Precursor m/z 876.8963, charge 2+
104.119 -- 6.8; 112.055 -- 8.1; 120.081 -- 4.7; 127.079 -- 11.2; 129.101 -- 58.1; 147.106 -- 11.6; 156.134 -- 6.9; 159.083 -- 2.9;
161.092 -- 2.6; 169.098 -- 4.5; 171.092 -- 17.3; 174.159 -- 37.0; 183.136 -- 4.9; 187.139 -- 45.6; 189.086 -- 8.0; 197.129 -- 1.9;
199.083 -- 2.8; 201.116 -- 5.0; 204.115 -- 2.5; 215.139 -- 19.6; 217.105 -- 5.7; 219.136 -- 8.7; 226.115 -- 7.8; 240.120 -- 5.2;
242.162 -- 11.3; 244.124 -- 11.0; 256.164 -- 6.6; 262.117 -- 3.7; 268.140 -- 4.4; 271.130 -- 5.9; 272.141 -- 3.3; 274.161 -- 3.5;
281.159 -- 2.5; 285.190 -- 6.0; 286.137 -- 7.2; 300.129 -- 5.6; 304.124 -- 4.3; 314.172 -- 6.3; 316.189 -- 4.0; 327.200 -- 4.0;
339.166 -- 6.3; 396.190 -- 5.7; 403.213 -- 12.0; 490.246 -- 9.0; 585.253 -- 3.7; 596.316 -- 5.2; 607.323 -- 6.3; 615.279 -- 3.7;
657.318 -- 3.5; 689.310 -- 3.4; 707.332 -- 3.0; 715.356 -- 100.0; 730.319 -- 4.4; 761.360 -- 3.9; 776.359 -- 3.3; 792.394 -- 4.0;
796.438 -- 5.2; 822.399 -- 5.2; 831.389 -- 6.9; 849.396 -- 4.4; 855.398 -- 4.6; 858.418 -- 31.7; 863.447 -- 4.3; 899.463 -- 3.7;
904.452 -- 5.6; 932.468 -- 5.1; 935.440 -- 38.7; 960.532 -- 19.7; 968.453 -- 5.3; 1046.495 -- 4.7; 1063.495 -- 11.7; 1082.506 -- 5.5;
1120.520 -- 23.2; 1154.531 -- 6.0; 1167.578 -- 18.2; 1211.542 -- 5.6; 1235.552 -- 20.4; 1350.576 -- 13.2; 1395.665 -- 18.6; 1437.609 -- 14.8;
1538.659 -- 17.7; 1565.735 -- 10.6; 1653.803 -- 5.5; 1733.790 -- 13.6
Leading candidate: TITSDNGQGYPESPMR
Estimated probability: 90%
Elemental formula: C72H113N21O28S | Matched intensity: 13% | Bond coverage: 7 of 15 | Measured neutral mass: 1751.778 Da | Order not shown by the fragments: T1-I2, N6-G7, Q8-E12, P14-R16
Peak identities: 1235.552 [y11] | 215.139 [b2] | 1538.659 [y14] | 1437.609 [y13] | 1350.576 [b13] | 403.213 [b4] | 490.246 [y4] | 316.189 [b3] | 689.310 [b7] | 197.129 [b2-H2O]

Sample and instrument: Proteins were subjected to digestion with trypsin.